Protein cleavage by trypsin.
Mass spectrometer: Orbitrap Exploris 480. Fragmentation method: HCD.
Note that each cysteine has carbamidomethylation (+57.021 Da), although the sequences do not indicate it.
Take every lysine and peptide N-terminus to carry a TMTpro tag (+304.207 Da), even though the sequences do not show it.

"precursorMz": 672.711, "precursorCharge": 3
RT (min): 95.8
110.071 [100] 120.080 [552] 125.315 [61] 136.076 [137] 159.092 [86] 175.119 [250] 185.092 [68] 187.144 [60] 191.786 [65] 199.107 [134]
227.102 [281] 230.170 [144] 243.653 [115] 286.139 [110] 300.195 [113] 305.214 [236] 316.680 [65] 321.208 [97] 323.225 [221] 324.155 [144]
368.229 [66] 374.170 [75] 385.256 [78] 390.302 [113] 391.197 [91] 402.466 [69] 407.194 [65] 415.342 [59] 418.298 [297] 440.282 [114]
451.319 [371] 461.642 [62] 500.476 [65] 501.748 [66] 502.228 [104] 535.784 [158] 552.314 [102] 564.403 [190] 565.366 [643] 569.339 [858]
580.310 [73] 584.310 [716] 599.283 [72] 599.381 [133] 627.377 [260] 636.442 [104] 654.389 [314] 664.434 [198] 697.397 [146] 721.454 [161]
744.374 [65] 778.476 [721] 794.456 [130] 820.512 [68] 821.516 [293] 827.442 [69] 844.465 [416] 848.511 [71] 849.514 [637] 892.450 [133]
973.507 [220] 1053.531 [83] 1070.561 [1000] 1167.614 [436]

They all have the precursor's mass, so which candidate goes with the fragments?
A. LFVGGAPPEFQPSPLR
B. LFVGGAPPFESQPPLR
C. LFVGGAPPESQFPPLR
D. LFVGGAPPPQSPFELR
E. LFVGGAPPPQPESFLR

Answer: A (LFVGGAPPEFQPSPLR). Per candidate, the matched b and y ions number 16 for A, 14 for B, 14 for C, 12 for D and 12 for E.

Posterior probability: 0.99
Peak assignments: 1070.561 y9, 569.339 y5, 778.476 b5, 584.310 y10++, 565.366 b2, 849.514 b6, 120.080 F immonium, 1167.614 y10, 844.465 y7, 418.298 b1, 821.516 a6, 227.102 internal PE, 175.119 y1, 305.214 cleaved tag, 973.507 y8, 664.434 b3, 721.454 b4, 535.784 y9++, 697.397 y6, 324.155 internal PPE, 199.107 internal PE-CO, 390.302 a1, 636.442 a3, 502.228 internal PEFQ, 552.314 y5-NH3, 1053.531 y9-NH3, 385.256 y3, 374.170 internal PEF, 599.283 internal PPEFQ, 827.442 y7-NH3, 185.092 internal PS, 368.229 y3-NH3